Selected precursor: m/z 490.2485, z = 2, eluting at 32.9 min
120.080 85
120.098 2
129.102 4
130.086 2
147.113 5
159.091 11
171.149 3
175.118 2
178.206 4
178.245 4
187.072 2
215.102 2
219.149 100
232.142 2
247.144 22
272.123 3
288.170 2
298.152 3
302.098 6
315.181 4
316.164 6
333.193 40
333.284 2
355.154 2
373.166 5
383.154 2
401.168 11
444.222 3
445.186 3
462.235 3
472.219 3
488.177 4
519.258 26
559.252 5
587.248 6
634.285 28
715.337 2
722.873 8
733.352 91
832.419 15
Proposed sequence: FVVDGEWK
Conf.: 99%
Chemical formula: C47H66N10O13; Monoisotopic mass: 978.4811 Da; Explained intensity: 89%; Backbone bonds with an ion: 7 of 7; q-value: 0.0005; Observed mass: 978.482 Da; Order not shown by the fragments: none
Ions assigned:
m/z 120.080: imm. F
m/z 129.102: y1-H2O
m/z 130.086: y1-NH3
m/z 147.113: y1
m/z 159.091: imm. W
m/z 187.072: internal-GE
m/z 215.102: internal-VD
m/z 219.149: a2
m/z 247.144: b2
m/z 272.123: internal-VDG
m/z 302.098: internal-DGE
m/z 315.181: y2-H2O
m/z 316.164: y2-NH3
m/z 333.193: y2
m/z 401.168: internal-VDGE
m/z 444.222: y3-H2O
m/z 462.235: y3
m/z 488.177: internal-DGEW
m/z 519.258: y4
m/z 634.285: y5
m/z 715.337: y6-H2O
m/z 733.352: y6
m/z 832.419: y7

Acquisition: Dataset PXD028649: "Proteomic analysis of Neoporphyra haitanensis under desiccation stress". The specimen is from Pyropia haitanensis. Sample conditions: material: thalli; treatment: desiccation to 5% relative water content. Enzyme used for proteolysis: trypsin. Instrument = Orbitrap Fusion Lumos; fragmentation = HCD.